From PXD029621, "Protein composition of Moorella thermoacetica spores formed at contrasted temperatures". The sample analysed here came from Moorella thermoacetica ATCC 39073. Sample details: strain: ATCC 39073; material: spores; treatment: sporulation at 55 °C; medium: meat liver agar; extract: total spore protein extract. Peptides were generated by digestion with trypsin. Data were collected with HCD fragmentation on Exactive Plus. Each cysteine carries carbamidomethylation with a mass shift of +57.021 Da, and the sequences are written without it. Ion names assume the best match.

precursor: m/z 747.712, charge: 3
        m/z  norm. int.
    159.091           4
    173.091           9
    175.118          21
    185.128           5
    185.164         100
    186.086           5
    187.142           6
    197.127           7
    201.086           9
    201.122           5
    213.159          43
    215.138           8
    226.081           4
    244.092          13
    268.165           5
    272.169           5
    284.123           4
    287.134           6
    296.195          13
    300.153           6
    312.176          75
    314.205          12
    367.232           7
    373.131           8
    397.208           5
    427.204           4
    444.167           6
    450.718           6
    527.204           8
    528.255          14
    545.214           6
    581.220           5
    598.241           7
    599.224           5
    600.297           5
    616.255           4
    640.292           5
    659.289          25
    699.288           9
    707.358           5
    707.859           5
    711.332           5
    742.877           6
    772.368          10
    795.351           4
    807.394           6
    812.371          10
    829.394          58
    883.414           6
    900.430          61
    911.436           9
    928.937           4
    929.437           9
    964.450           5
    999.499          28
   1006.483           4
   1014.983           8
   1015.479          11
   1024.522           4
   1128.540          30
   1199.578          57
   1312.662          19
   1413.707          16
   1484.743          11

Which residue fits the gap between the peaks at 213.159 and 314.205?
It works out to 101.046, which fits threonine (T) (residue mass 101.048).

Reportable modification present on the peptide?
Negative.

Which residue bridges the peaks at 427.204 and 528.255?
With a residue mass of 101.048, threonine (T) matches the gap of 101.051.

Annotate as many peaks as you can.
175.118 is y1+ +R, 312.176 is y2+ +H, 427.204 is y3+ +D, 528.255 is y4+ +T, 659.289 is y5+ +M, 772.368 is y6+ +L, 829.394 is y7+ +G, 900.430 is y8+ +A, 450.718 is y8++, 999.499 is y9+ +V, 1128.540 is y10+ +E, 1199.578 is y11+ +A, 600.297 is y11++, 1312.662 is y12+ +I, 1413.707 is y13+ +T, 707.358 is y13++, 1484.743 is y14+ +A, 742.877 is y14++, 807.394 is y15++ +E, 928.937 is y17++ +NE, 964.450 is y18++ +A, 1014.983 is y19++ +T, 213.159 is b2+ +VI, 314.205 is b3+ +T, 812.371 is y7-NH3+, 296.195 is b3-H2O+, 367.232 is b4-H2O+, 911.436 is b9-H2O+, 1024.522 is b10-H2O+, 185.164 is a2+, 173.091 is int(TA), 185.128 is int(IA), 186.086 is int(AN), 187.142 is int(IT-CO), 197.127 is int(IT-H2O), 201.086 is int(EA), 215.138 is int(IT), 226.081 is int(NE-H2O), 244.092 is int(NE), 287.134 is int(TAN), 300.153 is int(AEV), 373.131 is int(NEE), 444.167 is int(ANEE), 707.859 is y13++ M+1, 929.437 is y17++ M+1, 1015.479 is y19++ M+1

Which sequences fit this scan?
#1 VITANEEATIAEVAGLMTDHR (confidence 99%)

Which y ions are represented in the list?
y1, y2, y3, y4, y5, y6, y7, y8, y9, y10, y11, y12, y13, y14, y15, y17, y18 and y19.

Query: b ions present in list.
b2 and b3.

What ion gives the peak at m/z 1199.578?
m/z 1199.578 corresponds to y11+, i.e. the last 11 residues (AEVAGLMTDHR), charge 1+.